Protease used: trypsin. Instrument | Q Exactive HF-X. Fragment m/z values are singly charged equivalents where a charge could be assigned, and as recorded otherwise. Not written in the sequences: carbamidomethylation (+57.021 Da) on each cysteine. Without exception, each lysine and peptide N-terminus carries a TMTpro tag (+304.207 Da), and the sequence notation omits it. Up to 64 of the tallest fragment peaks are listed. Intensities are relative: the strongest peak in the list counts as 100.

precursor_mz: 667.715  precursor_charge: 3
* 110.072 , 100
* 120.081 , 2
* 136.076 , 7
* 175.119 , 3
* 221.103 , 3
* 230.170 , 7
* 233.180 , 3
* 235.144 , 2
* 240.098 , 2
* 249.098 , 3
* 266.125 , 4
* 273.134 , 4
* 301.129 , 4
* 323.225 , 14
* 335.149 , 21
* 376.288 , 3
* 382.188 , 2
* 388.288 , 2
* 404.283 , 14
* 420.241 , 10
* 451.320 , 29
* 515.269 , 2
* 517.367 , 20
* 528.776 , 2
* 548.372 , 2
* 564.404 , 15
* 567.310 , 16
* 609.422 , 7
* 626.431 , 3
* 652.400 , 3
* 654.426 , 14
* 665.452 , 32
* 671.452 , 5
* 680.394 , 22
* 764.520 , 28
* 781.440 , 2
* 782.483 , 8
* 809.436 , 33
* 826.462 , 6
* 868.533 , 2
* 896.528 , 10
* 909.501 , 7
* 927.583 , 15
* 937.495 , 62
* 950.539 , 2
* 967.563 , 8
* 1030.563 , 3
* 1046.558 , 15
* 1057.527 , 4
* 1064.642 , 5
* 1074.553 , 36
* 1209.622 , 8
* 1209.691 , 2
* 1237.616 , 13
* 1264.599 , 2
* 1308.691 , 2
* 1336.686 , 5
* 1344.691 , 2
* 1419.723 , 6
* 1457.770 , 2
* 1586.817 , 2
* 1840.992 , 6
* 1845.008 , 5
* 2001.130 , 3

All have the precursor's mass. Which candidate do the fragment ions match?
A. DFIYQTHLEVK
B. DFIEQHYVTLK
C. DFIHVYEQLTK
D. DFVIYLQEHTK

B, sequence DFIEQHYVTLK. Matched b and y ions per candidate: 5 for A, 14 for B, 6 for C and 3 for D.

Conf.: almost certain
Peak annotations: 110.07 immonium H, 937.50 b5, 1074.55 b6, 809.44 b4, 665.45 y3, 451.32 y1, 764.52 y4, 680.39 b3, 567.31 b2, 1046.56 a6, 564.40 y2, 927.58 y5, 1237.62 b7, 420.24 b1, 1209.62 a7, 136.08 immonium Y, 909.50 a5, 1419.72 b9-H2O, 1064.64 y6, 1336.69 b8, 301.13 int(HY), 1057.53 b6-NH3, 266.13 int(QH), 273.13 int(HY-CO), 2001.13 precursor, 652.40 a3, 120.08 immonium F, 781.44 a4, 1308.69 a8, 528.78 b6-H2O++